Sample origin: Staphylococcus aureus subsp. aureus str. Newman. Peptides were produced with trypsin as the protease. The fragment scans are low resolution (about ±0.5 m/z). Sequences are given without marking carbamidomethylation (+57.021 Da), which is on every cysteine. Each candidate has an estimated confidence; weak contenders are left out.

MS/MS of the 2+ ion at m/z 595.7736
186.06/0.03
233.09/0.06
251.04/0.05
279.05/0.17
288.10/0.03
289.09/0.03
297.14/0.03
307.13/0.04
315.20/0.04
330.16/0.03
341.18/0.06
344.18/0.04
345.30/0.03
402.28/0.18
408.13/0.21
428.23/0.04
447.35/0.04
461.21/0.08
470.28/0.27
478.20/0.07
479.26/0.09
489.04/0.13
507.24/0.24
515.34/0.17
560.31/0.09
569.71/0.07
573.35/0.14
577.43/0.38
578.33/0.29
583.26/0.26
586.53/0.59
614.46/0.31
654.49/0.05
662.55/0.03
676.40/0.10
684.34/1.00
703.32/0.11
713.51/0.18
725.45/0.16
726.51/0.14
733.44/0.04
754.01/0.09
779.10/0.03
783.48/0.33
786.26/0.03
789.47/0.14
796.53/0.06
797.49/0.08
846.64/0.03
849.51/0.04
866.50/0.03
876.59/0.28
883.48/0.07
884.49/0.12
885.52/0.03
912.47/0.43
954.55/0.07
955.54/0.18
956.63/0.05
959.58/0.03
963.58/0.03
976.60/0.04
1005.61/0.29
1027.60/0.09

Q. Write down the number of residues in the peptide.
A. It has 9 residues.

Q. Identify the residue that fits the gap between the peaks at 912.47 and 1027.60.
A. The distance between the peaks is 115.13, which fits the residue mass of aspartate (D), 115.03.

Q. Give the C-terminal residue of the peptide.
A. Lysine (K).

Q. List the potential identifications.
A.
#1 YDEVTIYCK (99%)

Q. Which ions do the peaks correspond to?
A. a2 at 251.04, b2 at 279.05, y2 at 307.13, b3 at 408.13, y3 at 470.28, a4 at 479.26, b4 at 507.24, y4 at 583.26, p-H2O++ at 586.53, y5 at 684.34, b6-H2O at 703.32, y6 at 783.48, b7-H2O at 866.50, b7 at 884.49, b7 isotope at 885.52, y7 at 912.47, y8 at 1027.60

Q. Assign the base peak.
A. m/z 684.34 is y5: the last 5 residues (TIYCK), charge 1+.

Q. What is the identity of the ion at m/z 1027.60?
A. The signal at m/z 1027.60 is annotated y8: the last 8 residues (DEVTIYCK), charge 1+.